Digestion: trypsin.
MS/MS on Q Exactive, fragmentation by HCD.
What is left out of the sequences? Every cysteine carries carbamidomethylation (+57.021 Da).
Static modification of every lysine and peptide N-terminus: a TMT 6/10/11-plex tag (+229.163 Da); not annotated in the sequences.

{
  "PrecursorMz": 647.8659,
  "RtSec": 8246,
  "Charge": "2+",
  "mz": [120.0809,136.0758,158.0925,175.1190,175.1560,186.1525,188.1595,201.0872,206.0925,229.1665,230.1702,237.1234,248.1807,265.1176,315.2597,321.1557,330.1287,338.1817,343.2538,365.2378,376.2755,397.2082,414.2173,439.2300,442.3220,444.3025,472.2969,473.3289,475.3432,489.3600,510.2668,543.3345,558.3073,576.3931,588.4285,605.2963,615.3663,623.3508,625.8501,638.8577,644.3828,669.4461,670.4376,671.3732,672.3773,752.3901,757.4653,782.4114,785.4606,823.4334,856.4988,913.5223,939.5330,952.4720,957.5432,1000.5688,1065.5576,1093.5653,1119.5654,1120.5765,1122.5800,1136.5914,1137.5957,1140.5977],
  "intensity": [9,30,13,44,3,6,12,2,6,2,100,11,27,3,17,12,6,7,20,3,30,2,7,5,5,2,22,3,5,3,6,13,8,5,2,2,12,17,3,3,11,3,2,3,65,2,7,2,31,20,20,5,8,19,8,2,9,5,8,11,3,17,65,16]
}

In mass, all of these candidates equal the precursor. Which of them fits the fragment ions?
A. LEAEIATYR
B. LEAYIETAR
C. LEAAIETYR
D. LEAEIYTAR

LEAEIATYR, listed as A. b and y ions with a match: 15 for A, 7 for B, 11 for C and 11 for D.

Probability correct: 99%
Peak assignments:
| m/z | ion |
|---|---|
| 136.08 | immonium Y |
| 158.09 | y1-NH3 |
| 175.12 | y1 |
| 201.09 | int. EA |
| 230.17 | tag ion |
| 237.12 | int. TY-CO |
| 265.12 | int. TY |
| 315.26 | a1 |
| 321.16 | y2-NH3 |
| 330.13 | int. EAE |
| 338.18 | y2 |
| 343.25 | b1 |
| 439.23 | y3 |
| 444.30 | a2 |
| 472.30 | b2 |
| 510.27 | y4 |
| 543.33 | b3 |
| 623.35 | y5 |
| 638.86 | p-H2O++ |
| 644.38 | a4 |
| 672.38 | b4 |
| 752.39 | y6 |
| 757.47 | a5 |
| 785.46 | b5 |
| 823.43 | y7 |
| 856.50 | b6 |
| 939.53 | b7-H2O |
| 952.47 | y8 |
| 957.54 | b7 |